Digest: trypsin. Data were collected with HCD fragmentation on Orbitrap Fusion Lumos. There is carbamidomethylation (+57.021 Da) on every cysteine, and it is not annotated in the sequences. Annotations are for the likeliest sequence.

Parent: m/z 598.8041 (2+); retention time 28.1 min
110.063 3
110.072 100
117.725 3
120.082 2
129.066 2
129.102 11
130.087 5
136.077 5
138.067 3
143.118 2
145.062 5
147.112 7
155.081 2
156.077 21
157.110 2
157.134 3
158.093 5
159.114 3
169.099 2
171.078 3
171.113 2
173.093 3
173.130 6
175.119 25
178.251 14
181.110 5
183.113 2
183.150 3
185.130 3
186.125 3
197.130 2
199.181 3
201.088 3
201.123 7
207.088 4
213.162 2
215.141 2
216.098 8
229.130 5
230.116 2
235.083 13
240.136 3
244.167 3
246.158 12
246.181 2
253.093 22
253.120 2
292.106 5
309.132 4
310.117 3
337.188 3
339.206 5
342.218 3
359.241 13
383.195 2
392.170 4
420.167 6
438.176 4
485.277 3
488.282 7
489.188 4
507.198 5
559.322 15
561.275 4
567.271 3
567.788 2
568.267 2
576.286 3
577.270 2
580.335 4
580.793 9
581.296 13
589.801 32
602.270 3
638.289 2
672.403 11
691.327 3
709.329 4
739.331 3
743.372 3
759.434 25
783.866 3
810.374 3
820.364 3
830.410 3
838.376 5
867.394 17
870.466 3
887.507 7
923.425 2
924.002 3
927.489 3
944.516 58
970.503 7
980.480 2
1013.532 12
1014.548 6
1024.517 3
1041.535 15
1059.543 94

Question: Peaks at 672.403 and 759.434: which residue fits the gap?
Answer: The step is 87.031; serine (S) has residue mass 87.032 and matches it.

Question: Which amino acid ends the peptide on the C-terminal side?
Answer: Arginine, written R.

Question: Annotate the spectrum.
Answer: 175.119 y1 +R, 246.158 y2 +A, 359.241 y3 +I, 488.282 y4 +E, 559.322 y5 +A, 672.403 y6 +L, 759.434 y7 +S, 887.507 y8 +Q, 944.516 y9 +G, 1059.543 y10 +D, 253.093 b2 +HD, 310.117 b3 +G, 438.176 b4 +Q, 638.289 b6 +SL, 709.329 b7 +A, 838.376 b8 +E, 157.110 y1-H2O, 158.093 y1-NH3, 229.130 y2-NH3, 342.218 y3-NH3, 870.466 y8-NH3, 927.489 y9-NH3, 1041.535 y10-H2O, 235.083 b2-H2O, 292.106 b3-H2O, 420.167 b4-H2O, 507.198 b5-H2O, 691.327 b7-H2O, 820.364 b8-H2O, 810.374 a8, 589.801 prec-H2O++, 157.134 int(LA-CO), 173.093 int(AE-CO), 173.130 int(SL-CO), 183.113 int(SL-H2O), 185.130 int(LA), 201.088 int(AE), 201.123 int(SL), 216.098 int(QS), 110.072 Imm-H

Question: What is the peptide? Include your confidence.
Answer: HDGQSLAEIAR
Probability: 0.99
Alternatives: none

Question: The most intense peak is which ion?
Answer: m/z 110.072 is labelled Imm-H, which refers to the immonium ion of histidine.